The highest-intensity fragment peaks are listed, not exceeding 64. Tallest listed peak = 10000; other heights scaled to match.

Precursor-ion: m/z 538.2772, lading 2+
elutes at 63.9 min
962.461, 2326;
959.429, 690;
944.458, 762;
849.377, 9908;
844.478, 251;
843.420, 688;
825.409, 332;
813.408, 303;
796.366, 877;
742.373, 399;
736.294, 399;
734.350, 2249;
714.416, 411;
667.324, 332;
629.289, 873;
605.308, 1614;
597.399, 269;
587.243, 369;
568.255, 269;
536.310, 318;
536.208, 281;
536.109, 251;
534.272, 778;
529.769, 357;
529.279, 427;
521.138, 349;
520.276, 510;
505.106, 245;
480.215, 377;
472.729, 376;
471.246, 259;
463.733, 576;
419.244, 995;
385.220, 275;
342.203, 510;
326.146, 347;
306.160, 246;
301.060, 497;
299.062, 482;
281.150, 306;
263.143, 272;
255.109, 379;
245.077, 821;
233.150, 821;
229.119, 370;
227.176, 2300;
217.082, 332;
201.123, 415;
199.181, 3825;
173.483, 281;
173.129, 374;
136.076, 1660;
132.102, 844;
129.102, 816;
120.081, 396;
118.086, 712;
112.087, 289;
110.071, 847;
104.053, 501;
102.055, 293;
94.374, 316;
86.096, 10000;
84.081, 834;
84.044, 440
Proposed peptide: ILDEADRML
Certainty: 0.75
Competing matches: IIDEADRMI (0.20)
These differ only by I and L, which have the same mass.
Peak identities (top candidate): {"imm(L/I)": 86.096, "y7": 849.377, "a2": 199.181, "y8": 962.461, "b2": 227.176, "y6": 734.350, "y5": 605.308, "y3": 419.244, "y1": 132.102, "internal-DE": 245.077, "y4": 534.272, "b8": 944.458, "b3": 342.203, "imm(M)": 104.053, "imm(E-H2O)": 84.044, "internal-LD-CO": 201.123, "b8++": 472.729, "internal-LD": 229.119, "internal-DE-CO": 217.082, "b7": 813.408, "imm(E)": 102.055, "imm(R-NH3)": 112.087, "y2": 263.143, "b4": 471.246}
Probably co-isolated: ALDHMVEYV (2+), giving y1 118.086, y2 281.150, b5 568.255, b6 667.324, b7 796.366, b8 959.429

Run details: Sample: Homo sapiens. Sample details: run type: fraction series; strain: SK-N-MC expressing HLA-A*02:01; material: cells; health: Ewing sarcoma; treatment: interferon gamma; dose: 100 IU/mL; time: 24 h; extract: HLA class I peptides (bb7.2 immunoprecipitation); fraction: 10. Note that the peptides were measured with no protease digestion. Spectra from Orbitrap Fusion, fragmentation method HCD.